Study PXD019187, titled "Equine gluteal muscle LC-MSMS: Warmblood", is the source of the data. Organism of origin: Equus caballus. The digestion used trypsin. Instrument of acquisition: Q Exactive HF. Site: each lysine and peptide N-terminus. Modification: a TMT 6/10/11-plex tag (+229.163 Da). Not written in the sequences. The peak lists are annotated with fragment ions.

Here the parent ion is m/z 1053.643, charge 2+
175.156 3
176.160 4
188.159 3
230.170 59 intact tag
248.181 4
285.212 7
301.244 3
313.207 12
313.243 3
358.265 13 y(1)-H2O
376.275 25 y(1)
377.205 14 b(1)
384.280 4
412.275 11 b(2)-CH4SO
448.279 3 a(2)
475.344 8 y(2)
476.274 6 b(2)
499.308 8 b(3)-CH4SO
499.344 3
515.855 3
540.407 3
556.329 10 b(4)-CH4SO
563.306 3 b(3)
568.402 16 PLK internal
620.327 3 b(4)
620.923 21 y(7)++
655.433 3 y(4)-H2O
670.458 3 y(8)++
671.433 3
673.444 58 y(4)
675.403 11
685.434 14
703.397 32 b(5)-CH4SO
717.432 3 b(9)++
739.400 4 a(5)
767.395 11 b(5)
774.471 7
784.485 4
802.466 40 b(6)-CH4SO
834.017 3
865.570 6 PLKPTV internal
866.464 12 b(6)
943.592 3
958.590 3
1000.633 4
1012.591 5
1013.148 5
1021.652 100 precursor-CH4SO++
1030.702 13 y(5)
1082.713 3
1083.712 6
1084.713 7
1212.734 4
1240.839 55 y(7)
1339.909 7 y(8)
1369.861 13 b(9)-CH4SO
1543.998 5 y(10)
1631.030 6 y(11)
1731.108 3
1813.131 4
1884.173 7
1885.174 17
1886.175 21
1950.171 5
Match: M(+15.99)VSGFVPLKPTVK
Reliability: 0.99
Modifications: oxidation on M1; Formula: C90[13C]12H171N18[15N]3O23S; From protein: Alpha-2-macroglobulin (A2M, F6RI47); Organism: Equus caballus; Measured neutral mass: 2105.271 Da; Order not shown by the fragments: P7-L8, P10-T11